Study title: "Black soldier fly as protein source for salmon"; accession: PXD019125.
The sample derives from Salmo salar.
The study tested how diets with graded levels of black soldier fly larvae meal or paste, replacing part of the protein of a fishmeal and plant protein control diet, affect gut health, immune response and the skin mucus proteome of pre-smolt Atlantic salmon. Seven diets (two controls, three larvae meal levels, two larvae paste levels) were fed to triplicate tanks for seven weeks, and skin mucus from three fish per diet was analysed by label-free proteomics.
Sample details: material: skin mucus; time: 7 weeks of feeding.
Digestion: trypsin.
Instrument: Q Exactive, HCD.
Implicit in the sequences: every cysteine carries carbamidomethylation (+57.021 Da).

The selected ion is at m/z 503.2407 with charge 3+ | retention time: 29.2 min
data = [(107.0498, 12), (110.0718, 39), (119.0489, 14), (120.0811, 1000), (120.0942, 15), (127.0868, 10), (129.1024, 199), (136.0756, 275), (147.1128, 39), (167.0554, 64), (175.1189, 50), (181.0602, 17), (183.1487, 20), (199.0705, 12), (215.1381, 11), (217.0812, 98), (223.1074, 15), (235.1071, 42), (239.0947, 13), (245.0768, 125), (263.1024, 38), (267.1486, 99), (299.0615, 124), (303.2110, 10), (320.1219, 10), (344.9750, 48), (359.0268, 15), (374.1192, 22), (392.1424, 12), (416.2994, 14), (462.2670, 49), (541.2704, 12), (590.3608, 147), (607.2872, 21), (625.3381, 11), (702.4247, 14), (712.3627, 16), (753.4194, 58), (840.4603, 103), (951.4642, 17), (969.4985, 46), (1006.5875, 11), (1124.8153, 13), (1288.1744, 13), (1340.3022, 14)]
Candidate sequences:
* FFDEESYSSLRK (prob. 0.99)
Mods: none; Formula: C68H98N16O23; Error: +0.8 ppm; Matched intensity: 79%; Backbone bonds with an ion: 8 of 11; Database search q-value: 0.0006; Protein match: Translocon-associated protein subunit delta (SSRD, B5XBL0); Location: 100-111; Organism: Salmo salar; Measured neutral mass: 1506.700 Da
Fragment matches: imm. F (120.0811); y1-H2O (129.1024); imm. Y (136.0756); y1 (147.1128); internal-ES-H2O (199.0705); internal-ES (217.0812); internal-FD-CO (235.1071); internal-DE (245.0768); internal-FD (263.1024); a2 (267.1486); y2 (303.2110); internal-DEE (374.1192); internal-FDE (392.1424); y3 (416.2994); y9-NH3^2 (541.2704); y5 (590.3608); y10^2 (607.2872); y6 (753.4194); y7 (840.4603); y8 (969.4985)